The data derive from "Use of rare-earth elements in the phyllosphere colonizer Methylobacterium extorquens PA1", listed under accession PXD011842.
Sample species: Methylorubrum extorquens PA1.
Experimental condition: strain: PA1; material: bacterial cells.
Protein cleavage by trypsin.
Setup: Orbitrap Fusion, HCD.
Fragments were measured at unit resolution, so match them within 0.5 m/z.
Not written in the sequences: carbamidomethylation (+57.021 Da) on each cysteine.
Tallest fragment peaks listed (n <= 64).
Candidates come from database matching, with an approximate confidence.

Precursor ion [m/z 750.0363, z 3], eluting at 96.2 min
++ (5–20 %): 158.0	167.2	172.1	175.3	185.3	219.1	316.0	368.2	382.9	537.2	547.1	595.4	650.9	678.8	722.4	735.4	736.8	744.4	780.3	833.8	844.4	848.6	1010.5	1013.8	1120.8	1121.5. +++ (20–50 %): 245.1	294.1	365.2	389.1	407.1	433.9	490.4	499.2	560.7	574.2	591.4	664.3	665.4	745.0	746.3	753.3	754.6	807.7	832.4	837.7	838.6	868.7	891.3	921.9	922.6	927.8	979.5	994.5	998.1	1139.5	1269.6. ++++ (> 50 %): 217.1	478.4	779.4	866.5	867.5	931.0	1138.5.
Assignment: MLGSPPVAIIMGSQSDWATMR [99%]
Mods: none
Precursor mass error: +0.9 ppm
Matched intensity: 47%
Backbone bonds with an ion: 12 of 20
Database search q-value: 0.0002
Species: Methylorubrum extorquens
Neutral mass: 2247.087 Da
Order taken from the database: M1-L2, G3-S4, V7-A8, G12-S13, Q14-S15, T19-M20
Labelled peaks:
- 175.3: y(1)
- 217.1: a(2)
- 245.1: b(2)
- 389.1: b(4)
- 407.1: y(3)
- 433.9: y(7)^2 or b(9)^2
- 478.4: y(4)
- 490.4: b(10)^2
- 547.1: b(11)-18^2
- 664.3: y(5)
- 735.4: b(15)^2 or b(8)-18
- 744.4: precursor-18^3
- 753.3: b(8)
- 779.4: y(6)
- 780.3: y(6) iso1
- 833.8: y(15)^2
- 866.5: y(7) or b(9)
- 921.9: b(18)^2
- 979.5: b(10)
- 994.5: y(8)
- 1138.5: y(10)
- 1139.5: y(10) iso1
- 1269.6: y(11)